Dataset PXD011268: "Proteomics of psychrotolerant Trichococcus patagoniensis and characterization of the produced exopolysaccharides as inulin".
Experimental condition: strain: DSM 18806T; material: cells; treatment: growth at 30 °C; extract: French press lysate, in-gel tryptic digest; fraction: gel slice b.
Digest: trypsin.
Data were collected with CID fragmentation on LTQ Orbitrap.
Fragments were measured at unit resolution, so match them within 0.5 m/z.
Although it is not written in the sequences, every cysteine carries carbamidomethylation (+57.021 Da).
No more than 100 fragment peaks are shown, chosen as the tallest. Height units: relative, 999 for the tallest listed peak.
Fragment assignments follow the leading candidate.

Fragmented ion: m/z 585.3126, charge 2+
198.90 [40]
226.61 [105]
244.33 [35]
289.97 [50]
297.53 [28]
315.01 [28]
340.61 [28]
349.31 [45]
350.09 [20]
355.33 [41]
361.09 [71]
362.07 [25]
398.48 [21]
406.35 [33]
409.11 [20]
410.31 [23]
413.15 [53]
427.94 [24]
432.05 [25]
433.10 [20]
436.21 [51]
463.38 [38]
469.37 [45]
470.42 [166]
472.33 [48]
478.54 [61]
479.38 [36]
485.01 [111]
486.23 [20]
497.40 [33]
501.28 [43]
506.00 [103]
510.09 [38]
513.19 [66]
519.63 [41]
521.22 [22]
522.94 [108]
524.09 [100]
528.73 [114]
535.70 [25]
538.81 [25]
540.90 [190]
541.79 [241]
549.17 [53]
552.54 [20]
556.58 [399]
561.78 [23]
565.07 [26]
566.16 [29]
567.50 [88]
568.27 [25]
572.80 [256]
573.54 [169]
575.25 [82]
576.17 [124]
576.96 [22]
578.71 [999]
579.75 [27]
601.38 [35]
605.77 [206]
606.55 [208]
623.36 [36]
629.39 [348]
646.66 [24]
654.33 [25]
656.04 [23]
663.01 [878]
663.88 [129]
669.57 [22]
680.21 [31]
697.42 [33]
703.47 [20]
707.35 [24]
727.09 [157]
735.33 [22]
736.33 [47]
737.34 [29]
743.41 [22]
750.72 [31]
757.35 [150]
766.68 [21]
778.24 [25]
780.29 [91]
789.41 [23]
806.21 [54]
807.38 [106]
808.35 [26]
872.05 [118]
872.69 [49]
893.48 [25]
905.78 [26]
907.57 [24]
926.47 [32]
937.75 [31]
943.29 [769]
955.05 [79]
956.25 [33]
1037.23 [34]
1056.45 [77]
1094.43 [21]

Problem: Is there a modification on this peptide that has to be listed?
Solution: None.

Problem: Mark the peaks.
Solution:
y2+	289.97
b4+	413.15
y9++	528.73
precursor-H2O++	576.17
y5+	629.39
y6+	757.35
y8+	943.29
y9+	1056.45

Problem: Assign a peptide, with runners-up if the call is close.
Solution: ILADQPEIDR [0.99]

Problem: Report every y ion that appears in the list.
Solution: y2, y5, y6, y8 and y9.

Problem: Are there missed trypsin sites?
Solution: None were missed.

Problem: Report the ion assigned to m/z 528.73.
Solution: What appears at m/z 528.73 is y9++, namely the last 9 residues (LADQPEIDR), charge 2+.

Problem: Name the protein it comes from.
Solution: RNA-binding protein KhpB (khpB, A0A2T5IIM1), residues 94 to 103.